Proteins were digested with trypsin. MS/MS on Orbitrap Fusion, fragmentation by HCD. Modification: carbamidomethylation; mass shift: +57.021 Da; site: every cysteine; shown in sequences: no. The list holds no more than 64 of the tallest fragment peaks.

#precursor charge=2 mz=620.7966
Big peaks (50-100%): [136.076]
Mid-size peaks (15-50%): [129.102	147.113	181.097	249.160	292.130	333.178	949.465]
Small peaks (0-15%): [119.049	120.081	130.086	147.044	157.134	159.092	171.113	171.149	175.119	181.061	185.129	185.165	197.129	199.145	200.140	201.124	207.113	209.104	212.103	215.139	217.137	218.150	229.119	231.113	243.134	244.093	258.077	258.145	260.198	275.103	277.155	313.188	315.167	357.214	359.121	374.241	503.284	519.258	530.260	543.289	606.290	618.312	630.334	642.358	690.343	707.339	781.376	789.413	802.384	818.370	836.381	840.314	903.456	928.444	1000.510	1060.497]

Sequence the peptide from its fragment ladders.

A neutral mass of 1239.579 Da follows from the precursor at m/z 620.7966 with charge 2+.

Series: y; read from: C-terminus; start: water plus a proton (19.018):
y1 147.113: +128.095 = K
y? 333.178: +186.065 = a mass that would fit W, or A + D, or E + G
y? 519.258: +186.080 = W
y? 606.290: +87.032 = S
y? 707.339: +101.049 = T
y? 836.381: +129.042 = E
y? 949.465: +113.084 = L/I
Final y -> MH+: 291.12 = a mass that would fit Q + Y

So far the sequence reads <gap 291.12>LETSW<gap 186.065>K, with masses in place of the unread parts. Each L may be isoleucine.

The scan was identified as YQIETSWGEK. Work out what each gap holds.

291.12 = YQ (calculated 291.122)
186.065 = GE (calculated 186.064)
Whole peptide: calculated 1239.577 Da, measured 1239.579.

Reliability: 0.99
Peak annotations: y_1-H2O 129.102, y_1-NH3 130.086, imm Y 136.076, y_1 147.113, imm W 159.092, int(IE-CO) 215.139, int(IE) 243.134, y_2-H2O 258.145, b_2-NH3 275.103, b_2 292.130, y_3-H2O 315.167, y_3 333.178, y_4 519.258, y_9-H2O++ 530.260, y_5 606.290, y_6 707.339, y_7-H2O 818.370, y_7 836.381, y_8 949.465, y_9-NH3 1060.497
Probable co-eluting peptide: IAQFYDENLK/2 at m/z 620.82, with b_2 185.129, y_2 260.198, b_3 313.188, y_3 374.241, y_4 503.284, y_5 618.312, y_6 781.376, y_7 928.444